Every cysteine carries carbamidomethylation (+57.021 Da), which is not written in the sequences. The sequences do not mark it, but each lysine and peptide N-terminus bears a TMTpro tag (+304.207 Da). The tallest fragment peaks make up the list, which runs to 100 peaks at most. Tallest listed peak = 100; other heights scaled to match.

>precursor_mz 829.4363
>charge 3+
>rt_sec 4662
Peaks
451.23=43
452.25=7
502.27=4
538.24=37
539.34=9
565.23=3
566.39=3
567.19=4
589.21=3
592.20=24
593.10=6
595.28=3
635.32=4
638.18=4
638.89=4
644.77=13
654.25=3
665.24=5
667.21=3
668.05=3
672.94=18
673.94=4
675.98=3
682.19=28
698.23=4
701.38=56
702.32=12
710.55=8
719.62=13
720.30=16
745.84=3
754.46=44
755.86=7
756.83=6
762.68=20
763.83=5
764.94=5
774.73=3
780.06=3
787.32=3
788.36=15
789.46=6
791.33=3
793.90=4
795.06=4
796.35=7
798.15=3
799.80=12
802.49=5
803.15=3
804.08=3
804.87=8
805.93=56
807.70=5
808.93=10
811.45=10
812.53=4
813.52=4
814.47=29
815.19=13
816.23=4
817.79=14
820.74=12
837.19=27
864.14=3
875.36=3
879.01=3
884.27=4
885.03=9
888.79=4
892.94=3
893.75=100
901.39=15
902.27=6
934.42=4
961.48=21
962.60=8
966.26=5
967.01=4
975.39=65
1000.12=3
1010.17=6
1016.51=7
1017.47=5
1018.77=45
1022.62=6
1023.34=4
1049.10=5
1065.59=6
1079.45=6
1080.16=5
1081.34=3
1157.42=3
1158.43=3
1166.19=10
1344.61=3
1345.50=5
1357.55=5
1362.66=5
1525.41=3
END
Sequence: DTAPVLDSDGSYFIYSK
Assignment confidence: firm
Runners-up: none found
PTMs: only the fixed ones
Elemental formula: C101[13C]14H174N20[15N]4O36
Calculated mass: 2485.2874 Da
Precursor error: -0.1 ppm
Explained intensity: 58%
Bonds covered: 10 of 16
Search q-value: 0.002
Peak identities:
451.23,y1
452.25,y1 M+1
538.24,y2
539.34,y2 M+1
592.20,b3
593.10,b3 M+1
672.94,b11-H2O++
682.19,b11++
701.38,y3
702.32,y3 M+1
754.46,b12-H2O++
788.36,b5
789.46,b5 M+1
814.47,y4
837.19,b13++
893.75,b14++
901.39,b6
902.27,b6 M+1
961.48,y5
962.60,y5 M+1
975.39,b15++
1016.51,b7
1017.47,b7 M+1
1018.77,b16++
1344.61,b11-H2O
1362.66,b11

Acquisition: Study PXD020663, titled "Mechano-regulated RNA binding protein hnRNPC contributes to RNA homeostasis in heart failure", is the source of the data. Species of origin: Homo sapiens. Digestion of the proteins employed trypsin. These are CID spectra acquired on Orbitrap Fusion Lumos. MS2 resolution: low (0.5 m/z tolerance).